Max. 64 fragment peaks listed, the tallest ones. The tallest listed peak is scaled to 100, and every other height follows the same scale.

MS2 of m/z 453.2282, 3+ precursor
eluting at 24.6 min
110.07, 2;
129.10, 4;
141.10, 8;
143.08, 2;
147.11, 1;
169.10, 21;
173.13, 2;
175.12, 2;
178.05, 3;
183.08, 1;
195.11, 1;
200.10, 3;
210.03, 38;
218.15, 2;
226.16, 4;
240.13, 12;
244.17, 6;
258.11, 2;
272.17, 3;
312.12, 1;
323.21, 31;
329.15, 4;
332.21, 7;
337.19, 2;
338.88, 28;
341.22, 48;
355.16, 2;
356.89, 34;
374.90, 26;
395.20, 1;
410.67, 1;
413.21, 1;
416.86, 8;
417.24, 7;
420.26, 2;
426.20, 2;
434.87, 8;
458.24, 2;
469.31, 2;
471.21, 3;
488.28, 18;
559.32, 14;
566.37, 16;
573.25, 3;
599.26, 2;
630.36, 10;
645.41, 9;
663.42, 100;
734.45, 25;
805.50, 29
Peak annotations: 147.11 [y1], 218.15 [y2], 417.24 [y4], 488.28 [y5], 559.32 [y6], 630.36 [y7], 200.10 [b2], 329.15 [b3], 471.21 [b5], 129.10 [y1-H2O], 183.08 [b2-NH3], 312.12 [b3-NH3]
Possible sequences:
1) AQEAAEGAAAAAQAK	high, 90%
Chemical formula: C55H92N18O22; Error: -0.4 ppm; Intensity explained: 12%; Cleavages seen: 9 of 14; Order not fixed by the main ion series: A1-Q2, E6-A8, A12-Q13

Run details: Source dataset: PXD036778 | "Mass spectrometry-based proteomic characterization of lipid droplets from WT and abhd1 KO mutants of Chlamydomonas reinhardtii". The biological source of the sample is Chlamydomonas reinhardtii. Sample conditions: material: isolated lipid droplets; treatment: nitrogen starvation; genotype: abhd1-2 knockout. Protease: trypsin. Mass spectrometer: Q Exactive HF.